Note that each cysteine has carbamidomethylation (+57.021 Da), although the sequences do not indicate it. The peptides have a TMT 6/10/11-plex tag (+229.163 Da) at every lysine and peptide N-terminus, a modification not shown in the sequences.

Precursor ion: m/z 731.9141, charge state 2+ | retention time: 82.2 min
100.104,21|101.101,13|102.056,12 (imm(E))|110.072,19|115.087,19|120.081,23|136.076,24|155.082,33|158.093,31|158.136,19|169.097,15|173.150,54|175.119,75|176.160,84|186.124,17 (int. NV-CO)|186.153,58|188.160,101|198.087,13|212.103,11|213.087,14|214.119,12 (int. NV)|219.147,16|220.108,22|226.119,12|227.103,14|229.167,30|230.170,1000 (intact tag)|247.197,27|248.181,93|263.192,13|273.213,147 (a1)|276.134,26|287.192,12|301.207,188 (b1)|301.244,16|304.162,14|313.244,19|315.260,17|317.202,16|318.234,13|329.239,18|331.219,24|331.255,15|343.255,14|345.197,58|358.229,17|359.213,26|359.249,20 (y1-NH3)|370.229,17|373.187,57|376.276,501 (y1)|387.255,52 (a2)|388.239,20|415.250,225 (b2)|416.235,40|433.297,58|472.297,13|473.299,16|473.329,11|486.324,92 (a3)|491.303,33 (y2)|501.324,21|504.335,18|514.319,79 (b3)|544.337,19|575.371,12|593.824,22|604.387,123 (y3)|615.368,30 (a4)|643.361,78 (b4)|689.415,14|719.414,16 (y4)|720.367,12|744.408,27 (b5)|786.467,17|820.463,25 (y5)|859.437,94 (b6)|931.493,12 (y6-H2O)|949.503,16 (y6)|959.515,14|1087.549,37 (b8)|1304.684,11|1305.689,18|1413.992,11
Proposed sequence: ANVETDLDK, confident
Modified residues: only the fixed ones
Monoisotopic mass: 1461.8081 Da
Precursor mass error: +3.8 ppm
Explained intensity: 64%
Bond coverage: 8 of 8
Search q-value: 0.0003

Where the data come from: Proteins were digested with trypsin. Instrument: Q Exactive HF, HCD.